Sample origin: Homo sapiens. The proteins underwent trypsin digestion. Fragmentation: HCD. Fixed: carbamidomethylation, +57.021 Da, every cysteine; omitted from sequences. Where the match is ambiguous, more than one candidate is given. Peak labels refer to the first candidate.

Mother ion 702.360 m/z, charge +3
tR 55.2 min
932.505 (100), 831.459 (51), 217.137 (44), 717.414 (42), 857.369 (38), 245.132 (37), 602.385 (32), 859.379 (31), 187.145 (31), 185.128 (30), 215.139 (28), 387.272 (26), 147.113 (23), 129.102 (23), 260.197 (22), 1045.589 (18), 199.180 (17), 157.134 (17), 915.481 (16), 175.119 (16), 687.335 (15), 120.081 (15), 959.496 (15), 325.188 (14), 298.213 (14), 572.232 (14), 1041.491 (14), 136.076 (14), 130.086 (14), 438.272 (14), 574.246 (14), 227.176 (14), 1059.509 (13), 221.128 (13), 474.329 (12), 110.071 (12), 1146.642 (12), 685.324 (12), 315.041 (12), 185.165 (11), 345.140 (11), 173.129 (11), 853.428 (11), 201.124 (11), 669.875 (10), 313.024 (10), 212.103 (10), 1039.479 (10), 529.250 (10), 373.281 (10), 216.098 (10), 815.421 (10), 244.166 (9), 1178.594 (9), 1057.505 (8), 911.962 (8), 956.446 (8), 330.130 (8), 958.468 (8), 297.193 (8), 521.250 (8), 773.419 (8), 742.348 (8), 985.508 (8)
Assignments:
  147.113 y1
  260.197 y2
  373.281 y3
  187.145 y3++
  474.329 y4
  602.385 y6
  717.414 y7
  831.459 y8
  932.505 y9
  1045.589 y10
  1146.642 y11
  245.132 b2
  574.246 b5
  687.335 b6
  859.379 b8
  958.468 b9
  1059.509 b10
  129.102 y1-H2O
  130.086 y1-NH3
  915.481 y9-NH3
  1041.491 b10-H2O
  217.137 a2
  173.129 internal-VT-CO
  199.180 internal-IL-CO
  201.124 internal-VT
  215.139 internal-TI
  216.098 internal-TN
  227.176 internal-IL
  330.130 internal-VDD
  345.140 internal-DGAT
Suggested sequence: MLVDDIGDVTITNDGATILK selected as M+1
Confidence: 90%
Next best: none in contention
Mods: none | Molecular formula: C90H154N22O33S | Calculated mass: 2103.0769 Da | Explained intensity: 61% | Bond coverage: 14 of 19 | From protein: T-complex protein 1 subunit alpha (TCP1, P17987) | Species: Homo sapiens | Measured neutral mass: 2104.058 Da (M+1 peak) | Residues whose order the peaks leave open: M1-L2, V3-D5, G7-D8, G15-A16